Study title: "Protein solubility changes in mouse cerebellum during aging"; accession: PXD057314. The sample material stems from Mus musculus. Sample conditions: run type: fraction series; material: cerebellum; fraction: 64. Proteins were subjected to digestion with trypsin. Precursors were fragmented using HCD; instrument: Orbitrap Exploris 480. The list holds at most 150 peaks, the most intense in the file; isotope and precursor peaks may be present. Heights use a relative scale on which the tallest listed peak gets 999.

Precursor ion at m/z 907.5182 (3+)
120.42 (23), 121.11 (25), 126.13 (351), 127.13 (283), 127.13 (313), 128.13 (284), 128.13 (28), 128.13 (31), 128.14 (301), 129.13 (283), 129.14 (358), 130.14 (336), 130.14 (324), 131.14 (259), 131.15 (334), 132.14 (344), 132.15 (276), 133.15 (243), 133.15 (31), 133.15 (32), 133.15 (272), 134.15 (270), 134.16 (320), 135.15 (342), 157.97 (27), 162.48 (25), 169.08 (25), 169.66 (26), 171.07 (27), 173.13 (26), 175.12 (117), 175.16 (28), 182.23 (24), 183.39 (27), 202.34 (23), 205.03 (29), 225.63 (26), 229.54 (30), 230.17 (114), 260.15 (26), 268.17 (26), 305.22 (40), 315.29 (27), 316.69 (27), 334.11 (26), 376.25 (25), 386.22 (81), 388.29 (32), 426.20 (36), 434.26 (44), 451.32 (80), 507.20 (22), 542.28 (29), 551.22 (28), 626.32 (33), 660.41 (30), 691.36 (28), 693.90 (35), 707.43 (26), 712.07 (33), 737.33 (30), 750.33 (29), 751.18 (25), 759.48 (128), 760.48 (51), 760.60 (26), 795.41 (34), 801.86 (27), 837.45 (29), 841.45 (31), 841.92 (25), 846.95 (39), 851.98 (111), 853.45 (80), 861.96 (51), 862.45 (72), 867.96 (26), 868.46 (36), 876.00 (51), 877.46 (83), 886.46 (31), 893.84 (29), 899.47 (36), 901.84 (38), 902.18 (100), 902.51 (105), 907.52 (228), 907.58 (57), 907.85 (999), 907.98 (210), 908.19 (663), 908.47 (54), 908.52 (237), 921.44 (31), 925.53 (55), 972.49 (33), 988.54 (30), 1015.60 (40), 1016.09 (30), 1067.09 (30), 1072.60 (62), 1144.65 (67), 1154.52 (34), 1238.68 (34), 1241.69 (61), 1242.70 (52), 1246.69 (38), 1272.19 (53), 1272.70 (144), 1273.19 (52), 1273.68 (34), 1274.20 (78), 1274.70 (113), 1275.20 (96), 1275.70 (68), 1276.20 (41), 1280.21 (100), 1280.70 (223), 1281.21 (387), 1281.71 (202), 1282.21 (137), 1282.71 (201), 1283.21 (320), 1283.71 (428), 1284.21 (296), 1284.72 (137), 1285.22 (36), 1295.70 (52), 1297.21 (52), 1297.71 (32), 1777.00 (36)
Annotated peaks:
  175.12 y1 +R
  660.41 y6
  759.48 y7 +V
  988.54 y9 +ND
  1144.65 y11 +VG
  1241.69 y12 +P
  1015.60 y16^2
  434.26 b1 +(tmtpro)-E
  691.36 b3 +QE
  901.84 precursor-17^3
  907.52 precursor^3
  305.22 cleaved tag
  126.13 reporter ion
  127.13 reporter ion
  127.13 reporter ion
  128.13 reporter ion
  128.13 reporter ion
  128.13 reporter ion
  128.14 reporter ion
  129.13 reporter ion
  129.14 reporter ion
  130.14 reporter ion
  130.14 reporter ion
  131.14 reporter ion
  131.15 reporter ion
  132.14 reporter ion
  132.15 reporter ion
  133.15 reporter ion
  133.15 reporter ion
  133.15 reporter ion
  133.15 reporter ion
  134.15 reporter ion
  134.16 reporter ion
  135.15 reporter ion
  760.48 y7 isotope
  902.18 precursor-17^3 isotope
  902.51 precursor-17^3 2nd isotope
  1016.09 y16^2 isotope
  1242.70 y12 isotope
Rank 1: (tmtpro)-EQEAK(tmtpro)REPVGNDVATILSR
Match probability: 90%
Also possible: none in contention
Mods: a TMTpro tag on the N-terminus and a TMTpro tag on K5
Theoretical neutral mass: 2719.5114 Da
Backbone bonds with an ion: 8 of 18
Protein match: Actin-binding protein WASF3 (Wasf3, Q8VHI6)
Protein positions: 461-479
Taxon: Mus musculus
Measured neutral mass: 2719.533 Da